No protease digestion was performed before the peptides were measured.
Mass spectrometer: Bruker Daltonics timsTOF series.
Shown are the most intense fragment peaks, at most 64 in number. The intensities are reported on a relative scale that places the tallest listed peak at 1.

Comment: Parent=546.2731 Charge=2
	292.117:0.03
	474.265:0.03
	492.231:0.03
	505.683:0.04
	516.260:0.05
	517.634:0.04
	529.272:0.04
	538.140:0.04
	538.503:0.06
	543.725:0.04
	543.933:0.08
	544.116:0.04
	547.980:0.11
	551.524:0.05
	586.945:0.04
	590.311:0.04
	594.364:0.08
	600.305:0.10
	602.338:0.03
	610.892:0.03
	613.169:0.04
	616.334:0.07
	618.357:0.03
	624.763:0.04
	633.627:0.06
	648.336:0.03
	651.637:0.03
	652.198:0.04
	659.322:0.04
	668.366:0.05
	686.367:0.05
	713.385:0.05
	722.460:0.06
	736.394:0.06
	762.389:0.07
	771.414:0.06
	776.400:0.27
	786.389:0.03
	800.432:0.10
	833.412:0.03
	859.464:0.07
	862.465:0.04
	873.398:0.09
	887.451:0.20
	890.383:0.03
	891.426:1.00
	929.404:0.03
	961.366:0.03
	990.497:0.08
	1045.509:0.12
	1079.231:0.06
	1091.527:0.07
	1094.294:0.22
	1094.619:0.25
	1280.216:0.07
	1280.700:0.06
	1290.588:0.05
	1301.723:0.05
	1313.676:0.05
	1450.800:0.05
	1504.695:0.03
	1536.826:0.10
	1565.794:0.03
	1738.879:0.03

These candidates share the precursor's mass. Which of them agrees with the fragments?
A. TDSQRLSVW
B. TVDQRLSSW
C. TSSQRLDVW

Option B, TVDQRLSSW.

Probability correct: 99%
Interpreted peaks: {"y4": 492.231, "y5 +R": 648.336, "y6 +Q": 776.400, "y7 +D": 891.426, "y8 +V": 990.497, "b5": 600.305, "b6 +L": 713.385, "b7 +S": 800.432, "b8 +S": 887.451, "y7-H2O": 873.398, "a8": 859.464, "prec": 1091.527}